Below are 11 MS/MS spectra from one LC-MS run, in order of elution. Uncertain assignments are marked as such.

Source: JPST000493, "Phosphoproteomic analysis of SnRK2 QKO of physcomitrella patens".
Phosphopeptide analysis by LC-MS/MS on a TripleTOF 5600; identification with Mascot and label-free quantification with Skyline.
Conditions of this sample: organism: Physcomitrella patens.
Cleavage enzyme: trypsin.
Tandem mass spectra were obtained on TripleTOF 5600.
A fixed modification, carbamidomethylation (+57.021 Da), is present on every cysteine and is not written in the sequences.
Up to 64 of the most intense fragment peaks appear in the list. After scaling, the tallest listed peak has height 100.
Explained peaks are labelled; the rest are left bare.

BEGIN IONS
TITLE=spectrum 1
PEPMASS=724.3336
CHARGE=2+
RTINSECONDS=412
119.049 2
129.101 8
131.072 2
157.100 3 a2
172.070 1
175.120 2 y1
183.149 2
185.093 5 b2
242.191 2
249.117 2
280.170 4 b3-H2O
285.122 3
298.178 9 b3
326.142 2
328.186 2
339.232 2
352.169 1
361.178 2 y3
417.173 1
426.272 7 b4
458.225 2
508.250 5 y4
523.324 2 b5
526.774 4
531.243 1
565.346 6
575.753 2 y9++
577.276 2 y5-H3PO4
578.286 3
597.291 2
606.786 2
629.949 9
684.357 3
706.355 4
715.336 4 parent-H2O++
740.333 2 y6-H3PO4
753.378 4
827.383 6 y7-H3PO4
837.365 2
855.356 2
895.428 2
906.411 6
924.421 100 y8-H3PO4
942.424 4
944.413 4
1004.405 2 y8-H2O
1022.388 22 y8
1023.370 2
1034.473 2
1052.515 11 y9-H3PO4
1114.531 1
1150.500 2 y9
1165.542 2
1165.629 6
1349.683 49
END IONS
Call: SPIKPSYS(+79.97)FGER, 0.95
Theoretical neutral mass: 1446.6544 Da
Precursor mass error: -1.2 ppm
Precursor neutral mass: 1446.653 Da

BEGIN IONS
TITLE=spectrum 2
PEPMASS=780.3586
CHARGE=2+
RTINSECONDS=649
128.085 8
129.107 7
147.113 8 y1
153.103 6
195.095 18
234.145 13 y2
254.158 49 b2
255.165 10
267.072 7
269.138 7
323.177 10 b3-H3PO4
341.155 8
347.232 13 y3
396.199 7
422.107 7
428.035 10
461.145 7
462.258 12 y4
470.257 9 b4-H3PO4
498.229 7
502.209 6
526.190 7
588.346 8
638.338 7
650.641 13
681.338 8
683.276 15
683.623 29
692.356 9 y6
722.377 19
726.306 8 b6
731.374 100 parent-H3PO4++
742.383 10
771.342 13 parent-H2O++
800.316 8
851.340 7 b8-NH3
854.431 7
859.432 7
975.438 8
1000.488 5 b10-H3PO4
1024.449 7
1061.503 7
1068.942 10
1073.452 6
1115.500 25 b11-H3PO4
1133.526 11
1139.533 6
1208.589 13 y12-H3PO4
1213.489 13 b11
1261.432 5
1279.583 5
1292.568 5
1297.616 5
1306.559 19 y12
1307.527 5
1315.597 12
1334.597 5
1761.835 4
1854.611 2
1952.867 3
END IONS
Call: RPS(+79.97)FSAAATEDLSK, 0.80 / RPSFS(+79.97)AAATEDLSK, 0.15
The peaks do not settle the modification site.
Precursor neutral mass: 1558.703 Da

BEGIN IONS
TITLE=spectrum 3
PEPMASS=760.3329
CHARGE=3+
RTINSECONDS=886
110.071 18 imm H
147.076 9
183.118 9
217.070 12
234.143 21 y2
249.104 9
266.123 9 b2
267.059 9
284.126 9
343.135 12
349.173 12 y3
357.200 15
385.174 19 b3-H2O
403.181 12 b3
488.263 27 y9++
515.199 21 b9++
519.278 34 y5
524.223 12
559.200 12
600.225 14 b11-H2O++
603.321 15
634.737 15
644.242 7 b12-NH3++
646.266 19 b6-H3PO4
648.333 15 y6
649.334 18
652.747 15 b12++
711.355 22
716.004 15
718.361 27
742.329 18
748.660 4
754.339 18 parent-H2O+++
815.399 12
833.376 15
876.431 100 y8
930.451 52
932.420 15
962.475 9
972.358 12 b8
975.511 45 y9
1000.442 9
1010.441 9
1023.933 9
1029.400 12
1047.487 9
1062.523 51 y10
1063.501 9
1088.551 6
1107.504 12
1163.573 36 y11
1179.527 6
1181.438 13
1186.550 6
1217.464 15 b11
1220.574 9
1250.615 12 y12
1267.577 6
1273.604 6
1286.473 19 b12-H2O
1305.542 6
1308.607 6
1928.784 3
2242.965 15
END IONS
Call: HQHS(+79.97)SSLDGSTSVDIEGLDSK, 0.40 / HQHSSS(+79.97)LDGSTSVDIEGLDSK, 0.40 / HQHSS(+79.97)SLDGSTSVDIEGLDSK, 0.20
The peaks do not settle the modification site.
Precursor neutral mass: 2277.977 Da

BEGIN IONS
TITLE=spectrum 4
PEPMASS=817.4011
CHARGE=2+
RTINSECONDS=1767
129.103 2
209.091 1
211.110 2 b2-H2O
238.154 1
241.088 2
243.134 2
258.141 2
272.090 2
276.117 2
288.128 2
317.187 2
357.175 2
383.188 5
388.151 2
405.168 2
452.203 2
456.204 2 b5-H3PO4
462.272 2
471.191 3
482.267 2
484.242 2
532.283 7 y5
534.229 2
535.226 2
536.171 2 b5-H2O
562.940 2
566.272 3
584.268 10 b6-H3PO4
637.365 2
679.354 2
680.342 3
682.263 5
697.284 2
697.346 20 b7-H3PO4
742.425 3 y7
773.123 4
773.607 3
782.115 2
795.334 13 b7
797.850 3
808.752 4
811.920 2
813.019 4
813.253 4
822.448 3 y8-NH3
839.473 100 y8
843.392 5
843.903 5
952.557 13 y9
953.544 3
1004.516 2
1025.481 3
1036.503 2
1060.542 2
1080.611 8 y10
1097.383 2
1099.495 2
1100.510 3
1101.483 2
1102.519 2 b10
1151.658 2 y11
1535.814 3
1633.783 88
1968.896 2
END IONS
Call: LDS(+79.97)SAQLPPISQAAR, 0.50 / LDSS(+79.97)AQLPPISQAAR, 0.40
The peaks do not settle the modification site.
Precursor neutral mass: 1632.788 Da

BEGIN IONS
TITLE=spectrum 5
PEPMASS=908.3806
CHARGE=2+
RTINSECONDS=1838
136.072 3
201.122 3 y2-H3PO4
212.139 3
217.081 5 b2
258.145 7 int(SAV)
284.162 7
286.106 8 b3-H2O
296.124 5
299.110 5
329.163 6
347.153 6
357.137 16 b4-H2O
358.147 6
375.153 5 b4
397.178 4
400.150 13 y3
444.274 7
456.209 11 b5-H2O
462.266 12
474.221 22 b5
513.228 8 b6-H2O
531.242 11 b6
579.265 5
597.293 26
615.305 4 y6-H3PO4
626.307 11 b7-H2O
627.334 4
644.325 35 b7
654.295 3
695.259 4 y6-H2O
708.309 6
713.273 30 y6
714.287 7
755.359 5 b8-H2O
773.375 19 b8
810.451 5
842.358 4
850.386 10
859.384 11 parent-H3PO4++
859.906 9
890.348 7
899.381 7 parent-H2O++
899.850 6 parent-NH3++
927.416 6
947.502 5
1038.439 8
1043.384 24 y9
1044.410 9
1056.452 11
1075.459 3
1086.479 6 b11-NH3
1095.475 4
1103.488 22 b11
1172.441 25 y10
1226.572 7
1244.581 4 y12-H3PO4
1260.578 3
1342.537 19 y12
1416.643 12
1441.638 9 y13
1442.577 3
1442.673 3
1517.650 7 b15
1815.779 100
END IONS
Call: SESAVGIESNEPSETS(+79.97)L, 0.60 / SESAVGIESNEPSET(+79.97)SL, 0.35
The peaks do not settle the modification site.
Precursor neutral mass: 1814.747 Da

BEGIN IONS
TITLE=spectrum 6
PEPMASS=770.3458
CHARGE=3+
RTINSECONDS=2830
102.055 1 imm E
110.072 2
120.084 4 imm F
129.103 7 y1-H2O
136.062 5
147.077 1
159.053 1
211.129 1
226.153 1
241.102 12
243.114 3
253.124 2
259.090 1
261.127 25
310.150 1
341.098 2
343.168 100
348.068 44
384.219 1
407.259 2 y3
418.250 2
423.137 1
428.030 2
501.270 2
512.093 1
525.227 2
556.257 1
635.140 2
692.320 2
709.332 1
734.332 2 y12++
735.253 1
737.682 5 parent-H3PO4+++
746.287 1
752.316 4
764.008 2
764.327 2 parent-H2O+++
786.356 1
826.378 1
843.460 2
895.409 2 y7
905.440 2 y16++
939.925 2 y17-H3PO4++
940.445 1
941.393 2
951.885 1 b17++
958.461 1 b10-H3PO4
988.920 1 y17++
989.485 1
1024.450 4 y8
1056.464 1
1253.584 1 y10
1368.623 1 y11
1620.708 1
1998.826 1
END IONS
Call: GFKS(+79.97)GDLGVDTKEDDEEFLK, 0.90
Theoretical neutral mass: 2308.0148 Da
Precursor mass error: +0.3 ppm
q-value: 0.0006
Precursor neutral mass: 2308.016 Da

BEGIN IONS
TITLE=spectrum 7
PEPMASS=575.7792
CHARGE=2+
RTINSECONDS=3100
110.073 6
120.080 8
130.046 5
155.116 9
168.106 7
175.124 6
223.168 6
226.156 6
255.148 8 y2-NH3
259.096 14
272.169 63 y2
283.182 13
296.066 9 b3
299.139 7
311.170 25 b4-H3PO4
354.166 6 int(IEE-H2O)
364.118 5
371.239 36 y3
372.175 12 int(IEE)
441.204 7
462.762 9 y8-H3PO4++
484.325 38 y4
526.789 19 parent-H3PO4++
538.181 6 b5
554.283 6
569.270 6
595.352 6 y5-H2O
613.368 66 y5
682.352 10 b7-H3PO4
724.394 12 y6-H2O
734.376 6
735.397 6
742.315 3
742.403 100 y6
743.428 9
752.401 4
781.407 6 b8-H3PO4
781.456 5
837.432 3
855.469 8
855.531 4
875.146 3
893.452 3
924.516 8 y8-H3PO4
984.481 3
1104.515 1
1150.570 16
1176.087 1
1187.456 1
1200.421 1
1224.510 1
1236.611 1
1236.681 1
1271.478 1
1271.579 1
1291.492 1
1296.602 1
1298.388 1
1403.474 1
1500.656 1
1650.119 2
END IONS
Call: GAS(+79.97)IEELVPR, 0.99
Theoretical neutral mass: 1149.5431 Da
Precursor mass error: +0.6 ppm
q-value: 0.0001
Precursor neutral mass: 1149.544 Da

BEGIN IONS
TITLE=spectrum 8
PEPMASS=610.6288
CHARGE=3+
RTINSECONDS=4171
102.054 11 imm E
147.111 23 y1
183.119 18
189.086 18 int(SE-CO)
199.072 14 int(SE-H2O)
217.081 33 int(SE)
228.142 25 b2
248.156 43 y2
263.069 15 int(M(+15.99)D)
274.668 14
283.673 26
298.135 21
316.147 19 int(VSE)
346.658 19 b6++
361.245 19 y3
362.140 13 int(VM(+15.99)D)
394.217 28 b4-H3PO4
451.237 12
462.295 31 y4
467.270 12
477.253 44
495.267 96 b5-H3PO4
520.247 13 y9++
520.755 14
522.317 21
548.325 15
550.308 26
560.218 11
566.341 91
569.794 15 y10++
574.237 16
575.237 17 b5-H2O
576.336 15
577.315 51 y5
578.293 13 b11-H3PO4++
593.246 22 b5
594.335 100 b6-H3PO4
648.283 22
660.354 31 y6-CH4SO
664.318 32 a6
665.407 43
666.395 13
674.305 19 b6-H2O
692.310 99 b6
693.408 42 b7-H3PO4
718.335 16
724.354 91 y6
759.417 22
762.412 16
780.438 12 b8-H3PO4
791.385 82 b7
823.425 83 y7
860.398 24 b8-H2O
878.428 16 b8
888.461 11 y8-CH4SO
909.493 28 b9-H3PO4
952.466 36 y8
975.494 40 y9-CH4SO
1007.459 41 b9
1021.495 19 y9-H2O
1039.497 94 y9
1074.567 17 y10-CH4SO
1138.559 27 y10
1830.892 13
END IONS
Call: RAPS(+79.97)TVVSEVM(+15.99)DTITK, 0.98
Theoretical neutral mass: 1828.8642 Da
Precursor mass error: +0.2 ppm
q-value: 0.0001
Precursor neutral mass: 1828.865 Da

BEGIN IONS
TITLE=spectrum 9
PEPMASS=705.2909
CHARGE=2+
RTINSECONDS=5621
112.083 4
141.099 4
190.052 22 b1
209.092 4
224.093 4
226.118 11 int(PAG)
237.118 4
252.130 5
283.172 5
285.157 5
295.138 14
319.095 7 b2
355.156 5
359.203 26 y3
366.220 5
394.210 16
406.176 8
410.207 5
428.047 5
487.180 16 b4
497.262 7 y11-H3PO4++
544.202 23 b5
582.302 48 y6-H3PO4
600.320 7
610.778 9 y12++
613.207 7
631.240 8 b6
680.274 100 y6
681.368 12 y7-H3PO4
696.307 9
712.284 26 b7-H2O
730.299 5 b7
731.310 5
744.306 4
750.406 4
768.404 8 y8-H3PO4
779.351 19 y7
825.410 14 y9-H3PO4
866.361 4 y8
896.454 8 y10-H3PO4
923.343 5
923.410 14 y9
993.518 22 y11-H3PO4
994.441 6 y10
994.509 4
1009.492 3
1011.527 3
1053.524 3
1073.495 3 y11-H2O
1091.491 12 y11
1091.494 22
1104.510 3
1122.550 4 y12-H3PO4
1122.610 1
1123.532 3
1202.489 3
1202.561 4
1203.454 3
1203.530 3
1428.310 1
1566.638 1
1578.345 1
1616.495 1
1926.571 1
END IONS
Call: (+42.01)-M(+15.99)EPAGSVPGS(+79.97)PSR, 0.98
Theoretical neutral mass: 1408.5694 Da
Precursor mass error: -1.5 ppm
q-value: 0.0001
Precursor neutral mass: 1408.567 Da

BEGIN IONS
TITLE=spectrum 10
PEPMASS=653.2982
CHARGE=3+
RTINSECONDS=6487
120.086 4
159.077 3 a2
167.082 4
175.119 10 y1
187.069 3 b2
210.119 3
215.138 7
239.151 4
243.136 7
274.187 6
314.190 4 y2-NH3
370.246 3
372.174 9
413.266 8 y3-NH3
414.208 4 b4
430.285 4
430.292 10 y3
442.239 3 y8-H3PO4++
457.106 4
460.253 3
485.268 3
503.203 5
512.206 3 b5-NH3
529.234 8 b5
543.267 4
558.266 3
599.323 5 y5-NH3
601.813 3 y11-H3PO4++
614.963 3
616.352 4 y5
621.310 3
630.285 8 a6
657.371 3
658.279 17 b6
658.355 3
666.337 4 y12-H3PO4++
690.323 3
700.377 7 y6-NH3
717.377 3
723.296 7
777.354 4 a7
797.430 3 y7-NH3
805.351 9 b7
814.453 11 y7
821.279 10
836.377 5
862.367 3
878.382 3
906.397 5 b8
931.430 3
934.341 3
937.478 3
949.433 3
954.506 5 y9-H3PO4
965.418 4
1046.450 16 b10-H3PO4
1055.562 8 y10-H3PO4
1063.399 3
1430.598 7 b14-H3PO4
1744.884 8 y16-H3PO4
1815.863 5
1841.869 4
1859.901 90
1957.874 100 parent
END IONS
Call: DAARDEFTAS(+79.97)PTADVRR, 0.99
Theoretical neutral mass: 1956.8691 Da
Precursor mass error: +1.9 ppm
Precursor neutral mass: 1956.873 Da

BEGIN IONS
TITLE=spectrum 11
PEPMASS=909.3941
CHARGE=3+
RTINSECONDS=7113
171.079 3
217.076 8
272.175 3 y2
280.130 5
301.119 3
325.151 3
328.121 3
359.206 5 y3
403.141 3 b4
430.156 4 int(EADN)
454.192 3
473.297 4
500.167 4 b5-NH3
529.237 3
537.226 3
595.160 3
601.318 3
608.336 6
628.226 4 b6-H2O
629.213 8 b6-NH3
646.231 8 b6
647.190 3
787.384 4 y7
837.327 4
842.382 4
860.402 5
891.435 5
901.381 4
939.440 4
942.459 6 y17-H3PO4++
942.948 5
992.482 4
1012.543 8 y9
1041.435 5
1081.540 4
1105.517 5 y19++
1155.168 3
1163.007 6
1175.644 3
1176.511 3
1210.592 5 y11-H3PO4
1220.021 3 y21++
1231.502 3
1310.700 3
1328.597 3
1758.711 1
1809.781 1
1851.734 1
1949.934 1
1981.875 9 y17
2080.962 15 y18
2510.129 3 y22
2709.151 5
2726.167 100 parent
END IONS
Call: SEADNEVNETTEVES(+79.97)PKGEEISPR, 0.85
Theoretical neutral mass: 2725.1604 Da
Precursor mass error: +0.0 ppm
Precursor neutral mass: 2725.160 Da